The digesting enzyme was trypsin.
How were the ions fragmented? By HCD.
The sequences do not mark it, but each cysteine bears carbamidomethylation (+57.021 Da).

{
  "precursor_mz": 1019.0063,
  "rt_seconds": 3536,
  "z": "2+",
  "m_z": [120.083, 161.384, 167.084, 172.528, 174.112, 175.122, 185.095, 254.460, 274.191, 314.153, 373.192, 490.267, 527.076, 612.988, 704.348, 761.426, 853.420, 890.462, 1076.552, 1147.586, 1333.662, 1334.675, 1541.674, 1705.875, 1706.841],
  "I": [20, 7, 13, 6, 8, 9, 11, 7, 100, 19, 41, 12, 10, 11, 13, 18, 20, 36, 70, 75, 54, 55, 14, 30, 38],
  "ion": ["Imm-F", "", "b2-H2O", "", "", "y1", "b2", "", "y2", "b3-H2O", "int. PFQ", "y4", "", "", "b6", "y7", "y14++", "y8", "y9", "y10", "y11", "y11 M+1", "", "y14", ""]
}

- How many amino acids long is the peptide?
  The peptide is 17 residues long.

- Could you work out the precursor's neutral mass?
  First m/z − 1.00728, then × 2: 2035.998 Da.

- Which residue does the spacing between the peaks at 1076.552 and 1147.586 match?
  That is a gap of 71.034, so it matches alanine (A) (residue mass 71.037).

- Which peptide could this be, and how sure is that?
  PSFPFQWAWESIATDVR
Assignment confidence: 0.99

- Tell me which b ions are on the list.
  b2 and b6.

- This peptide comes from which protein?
  Testis-specific protein 10-interacting protein (TSGA10IP, Q3SY00), residues 104 to 120.

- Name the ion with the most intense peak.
  For m/z 274.191, the assignment is y2: the last 2 residues (VR), charge 1+.

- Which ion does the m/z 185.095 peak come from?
  The ion b2 gives the peak at m/z 185.095; it corresponds to the first 2 residues (PS), charge 1+.